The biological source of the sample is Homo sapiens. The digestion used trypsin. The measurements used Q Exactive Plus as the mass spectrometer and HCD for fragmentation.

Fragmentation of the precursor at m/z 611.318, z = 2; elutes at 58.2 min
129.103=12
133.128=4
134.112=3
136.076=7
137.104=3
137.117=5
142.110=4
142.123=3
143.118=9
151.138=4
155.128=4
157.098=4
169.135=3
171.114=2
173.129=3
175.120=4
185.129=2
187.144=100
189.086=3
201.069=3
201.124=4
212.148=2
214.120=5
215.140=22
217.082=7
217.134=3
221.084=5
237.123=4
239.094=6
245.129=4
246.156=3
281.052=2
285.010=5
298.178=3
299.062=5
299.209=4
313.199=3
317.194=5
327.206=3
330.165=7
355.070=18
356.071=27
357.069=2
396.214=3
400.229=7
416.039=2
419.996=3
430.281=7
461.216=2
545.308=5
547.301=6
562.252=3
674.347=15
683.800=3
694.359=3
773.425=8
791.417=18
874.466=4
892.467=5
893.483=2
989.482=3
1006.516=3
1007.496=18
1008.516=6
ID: TLDTPFFSTGK[+8.0142]
Reliability: almost certain
Runners-up: none
Mods: a heavy SILAC label on K11; Theoretical neutral mass: 1220.6169 Da; Explained intensity: 49%; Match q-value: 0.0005; Source protein: Centromere protein C (CENPC, Q03188); Observed mass: 1220.621 Da
Peak assignments:
137.117 y1-H2O
155.128 y1
187.144 a2
189.086 internal ST
212.148 y2
215.140 b2
217.082 internal DT
217.134 internal PF-CO
245.129 internal PF
313.199 y3
330.165 b3
396.214 y7²⁺
400.229 y4
547.301 y5
694.359 y6
791.417 y7
874.466 y8-H2O
892.467 y8
989.482 y9-H2O
1007.496 y9